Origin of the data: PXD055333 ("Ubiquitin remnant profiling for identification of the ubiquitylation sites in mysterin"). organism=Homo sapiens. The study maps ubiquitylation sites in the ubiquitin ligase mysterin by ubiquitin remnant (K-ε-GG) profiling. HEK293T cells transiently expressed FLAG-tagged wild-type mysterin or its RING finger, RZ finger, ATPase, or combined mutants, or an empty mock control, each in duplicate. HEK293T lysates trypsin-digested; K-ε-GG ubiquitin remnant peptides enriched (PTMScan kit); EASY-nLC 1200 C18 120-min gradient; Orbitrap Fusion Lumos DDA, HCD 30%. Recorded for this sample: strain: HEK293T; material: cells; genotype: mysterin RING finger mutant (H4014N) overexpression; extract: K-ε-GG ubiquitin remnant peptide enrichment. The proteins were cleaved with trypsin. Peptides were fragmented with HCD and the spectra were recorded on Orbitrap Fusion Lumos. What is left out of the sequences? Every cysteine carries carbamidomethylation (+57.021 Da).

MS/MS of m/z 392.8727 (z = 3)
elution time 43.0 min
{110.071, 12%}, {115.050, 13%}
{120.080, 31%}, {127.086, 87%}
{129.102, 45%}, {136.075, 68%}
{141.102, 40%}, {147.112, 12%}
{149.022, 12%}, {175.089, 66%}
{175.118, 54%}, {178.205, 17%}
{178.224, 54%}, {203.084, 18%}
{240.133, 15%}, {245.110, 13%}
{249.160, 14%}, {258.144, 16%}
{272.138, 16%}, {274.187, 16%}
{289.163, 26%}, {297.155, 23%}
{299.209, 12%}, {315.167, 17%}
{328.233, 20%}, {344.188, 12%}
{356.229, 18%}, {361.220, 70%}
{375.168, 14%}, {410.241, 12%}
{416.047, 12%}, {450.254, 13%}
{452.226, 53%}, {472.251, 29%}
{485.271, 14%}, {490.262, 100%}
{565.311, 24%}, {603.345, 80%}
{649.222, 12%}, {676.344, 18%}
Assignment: AMEK[GG]LESVR
Chance of being right: 99%
Calculated monoisotopic mass: 1175.5969 Da
Error: -0.5 ppm
Share of listed intensity explained: 37%
Backbone bonds with an ion: 6 of 8
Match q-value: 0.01
From protein: Structural maintenance of chromosomes protein 1A (SMC1A, Q14683)
Protein positions: 1027-1035
Neutral mass: 1175.596 Da
Residues whose order the peaks leave open: A1-M2, E3-K4
Labelled peaks:
- 175.09: a2
- 175.12: y1
- 203.08: b2
- 274.19: y2
- 361.22: y3
- 472.25: y4-H2O
- 485.27: int EK[GG]L
- 490.26: y4
- 603.35: y5